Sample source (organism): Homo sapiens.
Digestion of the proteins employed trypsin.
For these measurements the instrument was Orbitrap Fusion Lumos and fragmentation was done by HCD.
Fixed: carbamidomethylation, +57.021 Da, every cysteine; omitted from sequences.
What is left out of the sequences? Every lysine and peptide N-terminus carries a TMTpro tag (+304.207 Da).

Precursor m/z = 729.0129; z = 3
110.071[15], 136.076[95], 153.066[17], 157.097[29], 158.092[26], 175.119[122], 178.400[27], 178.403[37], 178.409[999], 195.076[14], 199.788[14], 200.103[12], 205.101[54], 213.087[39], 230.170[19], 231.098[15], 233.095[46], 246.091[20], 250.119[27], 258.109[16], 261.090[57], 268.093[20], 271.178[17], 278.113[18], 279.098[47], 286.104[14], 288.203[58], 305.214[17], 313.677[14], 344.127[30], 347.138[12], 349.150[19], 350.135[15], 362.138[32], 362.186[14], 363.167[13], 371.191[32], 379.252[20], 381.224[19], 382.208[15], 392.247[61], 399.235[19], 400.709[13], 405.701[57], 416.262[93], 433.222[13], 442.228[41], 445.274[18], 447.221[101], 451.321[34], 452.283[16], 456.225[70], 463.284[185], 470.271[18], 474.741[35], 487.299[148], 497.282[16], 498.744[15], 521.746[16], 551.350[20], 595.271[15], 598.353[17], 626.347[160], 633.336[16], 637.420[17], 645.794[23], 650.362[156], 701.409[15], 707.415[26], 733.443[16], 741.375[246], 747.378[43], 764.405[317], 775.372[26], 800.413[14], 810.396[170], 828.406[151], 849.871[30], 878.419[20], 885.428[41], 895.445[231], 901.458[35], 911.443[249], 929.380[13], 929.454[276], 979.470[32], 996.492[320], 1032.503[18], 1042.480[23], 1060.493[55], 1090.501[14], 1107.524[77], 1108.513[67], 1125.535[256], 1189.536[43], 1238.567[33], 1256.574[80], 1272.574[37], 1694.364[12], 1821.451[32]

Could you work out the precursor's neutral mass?
2184.017 Da, where the mass equals 3 times (m/z − 1.00728).

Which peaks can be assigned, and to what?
{"y1+": 175.119, "y2+": 288.203, "y3+": 416.262, "y4+": 487.299, "y5+": 650.362, "y6+": 764.405, "y7+": 895.445, "y8+": 996.492, "y9+": 1125.535, "y10+": 1256.574, "b1+": 392.247, "b2+": 463.284, "b3+": 626.347, "b4+": 741.375, "b5+": 828.406, "b6+": 929.454, "b7+": 1060.493, "b8+": 1189.536, "y1-NH3+": 158.092, "y2-NH3+": 271.178, "y3-NH3+": 399.235, "y4-NH3+": 470.271, "y5-NH3+": 633.336, "y6-NH3+": 747.378, "y7-NH3+": 878.419, "y8-NH3+": 979.470, "y9-H2O+": 1107.524, "y9-NH3+": 1108.513, "y10-H2O+": 1238.567, "b2-H2O+": 445.274, "b5-H2O+": 810.396, "b6-H2O+": 911.443, "b7-H2O+": 1042.480, "b9-H2O+": 1272.574, "a3+": 598.353, "a5+": 800.413, "a6+": 901.458, "a7+": 1032.503, "int. AQ": 200.103, "int. TM-CO": 205.101, "int. ET-H2O": 213.087, "int. ET": 231.098, "int. TM": 233.095, "int. MN": 246.091, "int. NY-CO": 250.119, "int. ME": 261.090, "int. NY": 278.113, "int. YD": 279.098, "int. TME-H2O": 344.127, "int. TMN": 347.138, "int. NYA": 349.150, "int. AYD": 350.135, "int. TME": 362.138, "int. YAQ": 363.167, "imm. Y": 136.076, "whole tag": 305.214}

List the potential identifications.
1. SAYDSTMETMNYAQIR, confident, 99%

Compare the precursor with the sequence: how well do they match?
The error is +0.8 ppm relative to the theoretical m/z of 729.0123.

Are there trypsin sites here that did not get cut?
None.